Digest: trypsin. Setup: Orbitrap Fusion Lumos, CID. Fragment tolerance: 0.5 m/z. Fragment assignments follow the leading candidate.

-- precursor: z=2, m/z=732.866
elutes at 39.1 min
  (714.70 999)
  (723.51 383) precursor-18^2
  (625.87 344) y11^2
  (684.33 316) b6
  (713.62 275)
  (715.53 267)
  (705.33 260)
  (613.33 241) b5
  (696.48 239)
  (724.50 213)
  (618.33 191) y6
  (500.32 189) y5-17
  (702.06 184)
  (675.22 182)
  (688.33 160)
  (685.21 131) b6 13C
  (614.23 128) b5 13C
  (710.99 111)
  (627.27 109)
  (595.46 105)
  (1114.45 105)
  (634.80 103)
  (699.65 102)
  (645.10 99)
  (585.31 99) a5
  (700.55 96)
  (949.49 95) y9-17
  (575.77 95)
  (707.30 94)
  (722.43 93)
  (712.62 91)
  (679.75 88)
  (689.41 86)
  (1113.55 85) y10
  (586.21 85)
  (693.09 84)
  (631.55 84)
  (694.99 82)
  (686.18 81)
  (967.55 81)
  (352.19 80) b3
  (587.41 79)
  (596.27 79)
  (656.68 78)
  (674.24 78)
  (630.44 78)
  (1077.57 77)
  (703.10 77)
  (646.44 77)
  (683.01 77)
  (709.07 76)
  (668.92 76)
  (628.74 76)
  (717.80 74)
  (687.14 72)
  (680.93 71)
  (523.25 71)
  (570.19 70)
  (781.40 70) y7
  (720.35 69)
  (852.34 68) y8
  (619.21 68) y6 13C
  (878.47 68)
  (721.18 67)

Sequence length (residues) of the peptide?
A total of 13 residues.

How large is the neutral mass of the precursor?
Neutral mass = 2 × (m/z − 1.00728) = 1463.717 Da.

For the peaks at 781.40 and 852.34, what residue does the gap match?
The match is alanine (A): gap 70.94, residue mass 71.04.

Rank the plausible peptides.
1. DVHFNAYTGATIR, 99%

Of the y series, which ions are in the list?
y6, y7, y8, y10 and y11.

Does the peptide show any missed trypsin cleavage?
No.

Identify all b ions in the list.
b3, b5 and b6.